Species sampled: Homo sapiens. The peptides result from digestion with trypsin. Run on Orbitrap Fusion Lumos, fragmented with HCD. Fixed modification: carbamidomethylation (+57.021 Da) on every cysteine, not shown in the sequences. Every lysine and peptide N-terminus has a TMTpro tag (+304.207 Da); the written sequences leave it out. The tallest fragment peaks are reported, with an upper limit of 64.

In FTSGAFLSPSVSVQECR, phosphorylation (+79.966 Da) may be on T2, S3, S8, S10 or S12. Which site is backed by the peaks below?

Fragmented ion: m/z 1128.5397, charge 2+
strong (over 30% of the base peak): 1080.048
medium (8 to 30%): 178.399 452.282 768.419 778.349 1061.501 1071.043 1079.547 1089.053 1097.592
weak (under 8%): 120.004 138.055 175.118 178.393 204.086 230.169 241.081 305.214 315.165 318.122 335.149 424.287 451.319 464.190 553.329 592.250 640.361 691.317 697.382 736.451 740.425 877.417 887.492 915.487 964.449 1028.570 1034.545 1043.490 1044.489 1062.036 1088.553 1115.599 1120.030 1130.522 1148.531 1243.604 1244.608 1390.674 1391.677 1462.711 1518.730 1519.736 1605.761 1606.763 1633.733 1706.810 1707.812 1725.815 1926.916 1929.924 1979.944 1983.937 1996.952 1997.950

The modification is located at S8, i.e. FTSGAFLS(ph)PSVSVQECR. Judged by y8 at 964.449 and y9 at 1061.501, the fit is to S8 and not to S10. Compatible with y6 at 778.349, y7 at 877.417 and y9 at 1061.501: S8. Not compatible: S12. It is S8, and not S3, that fits b4 at 697.382, b5 at 768.419 and b6 at 915.487.

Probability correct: 99%
Marked peaks: y1 175.118; cleaved tag 305.214; internal SVQ 315.165; y2-17 318.122; y2 335.149; a1 424.287; b1 452.282; y3 464.190; b2 553.329; y4 592.250; b3 640.361; y5 691.317; b4 697.382; a5 740.425; b5 768.419; y6 778.349; y7 877.417; a6 887.492; b6 915.487; y8 964.449; b7 1028.570; y9-18 1043.490; y9-18+i 1044.489; y9 1061.501; prec-98^2 1079.547; b8-98 1097.592; prec-17^2 1120.030; y10-98 1130.522; y11-98 1243.604; y11-98+i 1244.608; y12-98 1390.674; y12-98+i 1391.677; y14-98 1518.730; y14-98+i 1519.736; y15-98 1605.761; y15-98+i 1606.763; y16-98 1706.810